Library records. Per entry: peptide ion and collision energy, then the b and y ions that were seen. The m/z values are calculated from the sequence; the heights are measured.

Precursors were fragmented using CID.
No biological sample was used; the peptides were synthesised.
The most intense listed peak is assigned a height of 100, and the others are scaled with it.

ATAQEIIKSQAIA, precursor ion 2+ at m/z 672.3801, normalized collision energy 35
[203.139,2] = y2,
[274.176,2] = y3,
[372.188,3] = b4,
[471.766,2] = b9 2+,
[486.790,2] = y9 2+,
[489.267,4] = y5,
[501.230,7] = b5,
[535.796,5] = b10 2+,
[550.819,3] = y10 2+,
[571.314,94] = b11 2+,
[586.338,4] = y11 2+,
[614.314,52] = b6,
[617.362,26] = y6,
[627.856,100] = b12 2+,
[636.862,1] = y12 2+,
[727.398,40] = b7,
[730.446,19] = y7,
[843.530,10] = y8,
[855.493,8] = b8,
[942.525,4] = b9,
[972.572,5] = y9,
[1070.584,11] = b10,
[1141.621,33] = b11

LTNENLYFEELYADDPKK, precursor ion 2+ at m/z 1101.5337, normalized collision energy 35
[329.182,2] = b3,
[372.261,49] = y3,
[458.225,6] = b4,
[487.287,14] = y4,
[539.774,8] = y9 2+,
[572.267,13] = b5,
[602.314,12] = y5,
[604.296,3] = y10 2+,
[673.352,35] = y6,
[677.830,3] = y11 2+,
[685.352,20] = b6,
[759.362,9] = y12 2+,
[815.904,1] = y13 2+,
[836.415,53] = y7,
[848.415,24] = b7,
[937.446,43] = y15 2+,
[949.499,45] = y8,
[994.468,76] = y16 2+,
[995.483,18] = b8,
[1028.481,9] = b17 2+,
[1044.992,13] = y17 2+,
[1078.542,34] = y9,
[1207.584,50] = y10,
[1253.568,18] = b10,
[1354.652,100] = y11,
[1366.652,19] = b11,
[1517.716,94] = y12,
[1529.716,13] = b12,
[1600.753,4] = b13,
[1630.800,27] = y13,
[1715.780,22] = b14,
[1744.843,16] = y14,
[1830.807,33] = b15,
[1873.885,2] = y15

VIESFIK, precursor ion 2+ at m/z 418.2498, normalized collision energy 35
[213.160,26] = b2,
[342.202,2] = b3,
[494.297,5] = y4,
[623.340,100] = y5,
[689.387,1] = b6,
[736.424,7] = y6

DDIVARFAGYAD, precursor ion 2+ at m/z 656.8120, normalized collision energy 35
[205.082,13] = y2,
[231.061,2] = b2,
[344.145,10] = b3,
[368.145,8] = y3,
[400.190,2] = y7 2+,
[409.214,2] = b7 2+,
[425.167,24] = y4,
[435.709,2] = y8 2+,
[443.214,13] = b4,
[444.732,1] = b8 2+,
[473.243,4] = b9 2+,
[485.243,3] = y9 2+,
[496.204,9] = y5,
[514.251,10] = b5,
[541.785,23] = y10 2+,
[554.775,64] = b10 2+,
[590.293,100] = b11 2+,
[599.299,25] = y11 2+,
[643.272,10] = y6,
[670.352,13] = b6,
[799.373,13] = y7,
[817.420,11] = b7,
[870.410,28] = y8,
[888.457,67] = b8,
[945.479,23] = b9,
[969.479,20] = y9,
[1082.563,3] = y10,
[1108.542,63] = b10,
[1179.579,1] = b11

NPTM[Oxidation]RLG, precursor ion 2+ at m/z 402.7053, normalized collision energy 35
[212.103,18] = b2,
[297.157,25] = y5 2+,
[313.151,14] = b3,
[345.224,7] = y3,
[345.684,100] = y6 2+,
[365.189,71] = b6 2+,
[492.260,18] = y4,
[593.308,25] = y5

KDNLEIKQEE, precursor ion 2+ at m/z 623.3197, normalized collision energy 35
[244.129,8] = b2,
[277.103,5] = y2,
[323.674,2] = y5 2+,
[357.195,6] = b6 2+,
[358.172,4] = b3,
[388.195,12] = y6 2+,
[405.162,18] = y3,
[421.243,1] = b7 2+,
[444.737,2] = y7 2+,
[471.256,15] = b4,
[485.272,15] = b8 2+,
[501.759,2] = y8 2+,
[533.257,60] = y4,
[549.793,100] = b9 2+,
[559.272,11] = y9 2+,
[600.299,45] = b5,
[646.341,52] = y5,
[713.383,80] = b6,
[775.383,28] = y6,
[841.478,65] = b7,
[888.467,10] = y7,
[969.536,30] = b8,
[1002.510,31] = y8,
[1098.579,10] = b9,
[1117.537,40] = y9

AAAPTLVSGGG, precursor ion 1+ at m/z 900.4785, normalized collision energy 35
[412.219,2] = b5,
[489.267,5] = y6,
[525.303,25] = b6,
[624.372,91] = b7,
[687.367,100] = y8,
[711.404,27] = b8,
[758.404,46] = y9,
[768.425,34] = b9,
[825.446,47] = b10